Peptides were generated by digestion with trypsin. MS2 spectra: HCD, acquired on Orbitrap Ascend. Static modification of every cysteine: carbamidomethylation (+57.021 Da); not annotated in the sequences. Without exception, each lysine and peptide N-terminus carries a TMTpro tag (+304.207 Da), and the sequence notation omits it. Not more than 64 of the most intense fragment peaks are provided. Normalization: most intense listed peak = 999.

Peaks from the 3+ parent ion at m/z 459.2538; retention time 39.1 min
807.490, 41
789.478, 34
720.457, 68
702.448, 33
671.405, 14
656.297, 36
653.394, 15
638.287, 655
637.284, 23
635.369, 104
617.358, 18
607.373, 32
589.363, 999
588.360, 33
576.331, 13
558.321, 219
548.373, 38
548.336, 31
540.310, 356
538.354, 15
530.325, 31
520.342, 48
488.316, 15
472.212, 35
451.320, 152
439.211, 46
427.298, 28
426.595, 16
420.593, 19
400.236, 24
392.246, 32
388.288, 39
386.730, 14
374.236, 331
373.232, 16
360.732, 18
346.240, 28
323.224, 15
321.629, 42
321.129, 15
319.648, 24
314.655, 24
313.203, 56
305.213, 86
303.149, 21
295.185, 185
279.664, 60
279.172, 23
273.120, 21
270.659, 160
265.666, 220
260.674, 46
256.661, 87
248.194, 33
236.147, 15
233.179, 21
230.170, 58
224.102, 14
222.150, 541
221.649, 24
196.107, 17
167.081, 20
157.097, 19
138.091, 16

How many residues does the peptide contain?
A total of 7 residues.

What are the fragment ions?
451.320 → y1
720.457 → y4
360.732 → y4^2
807.490 → y5
472.212 → b1
656.297 → b3
702.448 → y4-H2O
789.478 → y5-H2O
558.321 → b3-H3PO4
638.287 → b3-H2O
426.595 → p-H3PO4^3
305.213 → intact tag

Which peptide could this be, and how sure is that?
S(+79.97)PSTPAK (prob. 0.95)

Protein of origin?
Myb-binding protein 1A (MYBBP1A, Q9BQG0), residues 1241 to 1247.

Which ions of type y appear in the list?
y1, y4 and y5.

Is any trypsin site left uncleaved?
Count: 0.